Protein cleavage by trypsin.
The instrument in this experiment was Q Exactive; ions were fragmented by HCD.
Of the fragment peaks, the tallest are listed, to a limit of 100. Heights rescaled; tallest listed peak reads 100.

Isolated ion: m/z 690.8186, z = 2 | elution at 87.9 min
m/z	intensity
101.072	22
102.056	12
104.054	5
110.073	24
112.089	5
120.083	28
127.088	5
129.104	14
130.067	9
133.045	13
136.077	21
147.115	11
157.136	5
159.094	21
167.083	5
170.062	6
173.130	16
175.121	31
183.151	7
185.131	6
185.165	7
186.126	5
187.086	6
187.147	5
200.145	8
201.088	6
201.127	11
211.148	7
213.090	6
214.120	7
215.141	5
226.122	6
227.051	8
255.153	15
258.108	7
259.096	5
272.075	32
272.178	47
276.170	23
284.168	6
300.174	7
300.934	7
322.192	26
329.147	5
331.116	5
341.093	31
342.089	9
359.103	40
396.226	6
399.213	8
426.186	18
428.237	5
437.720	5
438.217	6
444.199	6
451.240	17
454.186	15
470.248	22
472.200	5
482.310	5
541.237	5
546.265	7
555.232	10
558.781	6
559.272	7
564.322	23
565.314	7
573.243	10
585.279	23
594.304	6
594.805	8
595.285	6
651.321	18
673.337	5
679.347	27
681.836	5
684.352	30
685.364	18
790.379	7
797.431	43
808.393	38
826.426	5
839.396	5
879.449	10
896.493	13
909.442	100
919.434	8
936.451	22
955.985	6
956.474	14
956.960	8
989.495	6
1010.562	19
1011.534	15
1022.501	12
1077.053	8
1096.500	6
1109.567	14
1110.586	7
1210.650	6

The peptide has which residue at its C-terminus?
R, arginine.

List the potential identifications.
1) C[+57.0215]Q[-17.0265]SLTEDLEFR, probable, 90%

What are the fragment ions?
imm(E) = 102.056, imm(R-NH3) = 112.089, imm(F) = 120.083, a1 = 133.045, y1 = 175.121, b2 = 272.075, y2 = 322.192, a3 = 331.116, b3-H2O = 341.093, b3 = 359.103, a4 = 444.199, y3 = 451.240, b4-H2O = 454.186, b4 = 472.200, y9-H2O^2 = 546.265, b5-H2O = 555.232, y4 = 564.322, b5 = 573.243, y5 = 679.347, y6-H2O = 790.379, y6 = 808.393, y7 = 909.442, y9 = 1109.567

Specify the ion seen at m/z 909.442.
Peak at m/z 909.442, assigned y7: the last 7 residues (TEDLEFR), charge 1+.